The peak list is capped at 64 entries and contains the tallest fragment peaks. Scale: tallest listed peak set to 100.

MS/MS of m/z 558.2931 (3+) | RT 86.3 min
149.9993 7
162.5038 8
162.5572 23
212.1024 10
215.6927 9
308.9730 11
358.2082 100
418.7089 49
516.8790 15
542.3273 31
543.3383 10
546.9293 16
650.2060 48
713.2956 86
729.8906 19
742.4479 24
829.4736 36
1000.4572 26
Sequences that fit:
1. NHGTSFSLSSLALPNK (90%)
Modifications: none
Formula: C73H117N21O24
Precursor error: -0.3 ppm
Matched intensity: 59%
Bonds covered: 4 of 15
Annotated peaks:
358.2082 → y3
542.3273 → y5
742.4479 → y7
829.4736 → y8
713.2956 → b7-H2O
1000.4572 → b10-H2O
212.1024 → int PN

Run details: The sample was prepared from Carassius carassius. Recorded for this sample: material: brain; extract: phosphopeptides (TiO2 enrichment). Enzymatic digestion was performed using trypsin. Mass spectrometer: Q Exactive.